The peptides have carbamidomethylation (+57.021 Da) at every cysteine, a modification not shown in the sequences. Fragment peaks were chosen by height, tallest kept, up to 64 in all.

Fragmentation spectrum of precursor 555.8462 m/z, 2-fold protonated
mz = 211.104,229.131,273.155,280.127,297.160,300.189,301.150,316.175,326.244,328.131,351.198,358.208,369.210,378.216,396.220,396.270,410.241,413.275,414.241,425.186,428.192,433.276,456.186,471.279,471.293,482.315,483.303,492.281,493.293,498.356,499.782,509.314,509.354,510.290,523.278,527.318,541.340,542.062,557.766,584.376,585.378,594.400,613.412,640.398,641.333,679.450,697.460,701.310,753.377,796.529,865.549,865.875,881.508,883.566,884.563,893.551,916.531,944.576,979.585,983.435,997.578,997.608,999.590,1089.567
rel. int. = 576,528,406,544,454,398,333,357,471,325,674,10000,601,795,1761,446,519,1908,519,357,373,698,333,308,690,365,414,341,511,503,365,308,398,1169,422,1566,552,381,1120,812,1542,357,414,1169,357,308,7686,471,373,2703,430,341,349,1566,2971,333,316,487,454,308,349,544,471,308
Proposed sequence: LNSVLLIPNK
Estimated probability: 99%
Runners-up: n/a
Mods: none
Calculated monoisotopic mass: 1109.6808 Da
Order taken from the database: P8-K10
Fragment assignments: 211.104 = b2-NH3, 297.160 = b3-H2O, 300.189 = internal-SVL, 301.150 = internal-NSV, 326.244 = internal-VLL, 358.208 = y3, 396.220 = b4-H2O, 413.275 = internal-SVLL, 433.276 = y8-H2O^2, 471.293 = y4, 509.314 = b5-H2O, 510.290 = b5-NH3, 527.318 = b5, 584.376 = y5, 640.398 = b6, 697.460 = y6, 796.529 = y7, 865.549 = y8-H2O, 883.566 = y8, 979.585 = y9-H2O, 997.608 = y9

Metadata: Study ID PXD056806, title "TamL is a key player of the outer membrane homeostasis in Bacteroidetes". Source species: Flavobacterium johnsoniae. Conditions of this sample: medium: CYE medium. The enzyme used for digestion was trypsin. Data were collected on timsTOF Pro.